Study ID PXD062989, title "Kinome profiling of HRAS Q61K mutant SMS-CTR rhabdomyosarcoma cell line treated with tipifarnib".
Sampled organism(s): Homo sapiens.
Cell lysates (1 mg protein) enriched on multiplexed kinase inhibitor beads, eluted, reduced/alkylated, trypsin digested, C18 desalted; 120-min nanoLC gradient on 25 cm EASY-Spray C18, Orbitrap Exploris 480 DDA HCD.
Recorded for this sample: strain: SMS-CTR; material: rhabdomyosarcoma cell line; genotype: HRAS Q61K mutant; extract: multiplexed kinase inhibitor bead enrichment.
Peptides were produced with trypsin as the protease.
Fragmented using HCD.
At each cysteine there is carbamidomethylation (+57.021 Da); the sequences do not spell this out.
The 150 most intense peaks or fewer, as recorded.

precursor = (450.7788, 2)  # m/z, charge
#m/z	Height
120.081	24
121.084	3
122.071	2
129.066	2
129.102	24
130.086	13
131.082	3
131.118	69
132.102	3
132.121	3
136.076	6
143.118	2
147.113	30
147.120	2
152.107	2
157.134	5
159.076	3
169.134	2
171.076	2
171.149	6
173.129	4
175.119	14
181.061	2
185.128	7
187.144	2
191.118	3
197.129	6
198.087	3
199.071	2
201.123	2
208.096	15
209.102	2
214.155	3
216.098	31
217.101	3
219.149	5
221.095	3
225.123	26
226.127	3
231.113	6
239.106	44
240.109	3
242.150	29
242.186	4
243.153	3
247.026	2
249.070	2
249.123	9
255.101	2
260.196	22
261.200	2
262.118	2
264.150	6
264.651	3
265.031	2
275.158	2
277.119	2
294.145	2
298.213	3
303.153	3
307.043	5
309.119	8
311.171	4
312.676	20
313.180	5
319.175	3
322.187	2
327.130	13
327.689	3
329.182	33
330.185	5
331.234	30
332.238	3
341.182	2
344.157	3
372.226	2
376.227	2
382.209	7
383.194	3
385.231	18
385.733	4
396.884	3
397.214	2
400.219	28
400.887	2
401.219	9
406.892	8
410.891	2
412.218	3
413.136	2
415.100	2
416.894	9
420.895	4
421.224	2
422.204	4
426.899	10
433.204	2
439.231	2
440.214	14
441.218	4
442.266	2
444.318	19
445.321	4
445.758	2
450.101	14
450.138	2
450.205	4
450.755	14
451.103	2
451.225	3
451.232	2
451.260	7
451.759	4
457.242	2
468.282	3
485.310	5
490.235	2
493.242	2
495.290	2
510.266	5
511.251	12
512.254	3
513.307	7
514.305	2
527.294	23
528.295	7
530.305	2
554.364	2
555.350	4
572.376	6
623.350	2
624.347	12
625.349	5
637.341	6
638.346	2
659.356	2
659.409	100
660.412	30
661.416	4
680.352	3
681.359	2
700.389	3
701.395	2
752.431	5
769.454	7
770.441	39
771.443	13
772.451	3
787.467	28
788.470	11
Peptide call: LQSQLALK (prob. 99%)
Modifications: none; Formula: C40H73N11O12; Precursor mass error: -1.1 ppm; Intensity explained: 52%; Backbone bonds with an ion: 7 of 7; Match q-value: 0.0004; Source protein: Keratin, type I cytoskeletal 10 (KRT10, P13645); Position in protein: 379-386; Precursor neutral mass: 899.543 Da; Peptide ends: one end was not made by the enzyme
Ion assignments:
| m/z | ion |
|---|---|
| 129.10 | y1-H2O+ |
| 130.09 | y1-NH3+ |
| 147.11 | y1+ |
| 157.13 | int(LA-CO) |
| 185.13 | int(LA) |
| 198.09 | int(QS-H2O) |
| 214.16 | a2+ |
| 216.10 | int(QS) |
| 217.10 | int(QS) iso1 |
| 225.12 | b2-NH3+ |
| 226.13 | b2-NH3+ iso1 |
| 242.15 | b2+ |
| 242.19 | y2-H2O+ |
| 243.15 | b2+ iso1 |
| 260.20 | y2+ |
| 261.20 | y2+ iso1 |
| 298.21 | int(LAL) |
| 311.17 | b3-H2O+ |
| 329.18 | b3+ |
| 330.19 | b3+ iso1 |
| 331.23 | y3+ |
| 332.24 | y3+ iso1 |
| 344.16 | int(QSQ) |
| 385.23 | y7-H2O++ |
| 385.73 | y7-H2O++ iso1 |
| 400.22 | int(SQLA) |
| 401.22 | int(SQLA) iso1 |
| 439.23 | b4-H2O+ |
| 440.21 | b4-NH3+ |
| 441.22 | b4-NH3+ iso1 |
| 442.27 | precursor-NH3++ |
| 444.32 | y4+ |
| 445.32 | y4+ iso1 |
| 457.24 | b4+ |
| 555.35 | y5-NH3+ |
| 572.38 | y5+ |
| 623.35 | b6-H2O+ |
| 659.41 | y6+ |
| 660.41 | y6+ iso1 |
| 661.42 | y6+ iso2 |
| 769.45 | y7-H2O+ |
| 770.44 | y7-NH3+ |
| 771.44 | y7-NH3+ iso1 |
| 772.45 | y7-NH3+ iso2 |
| 787.47 | y7+ |
| 788.47 | y7+ iso1 |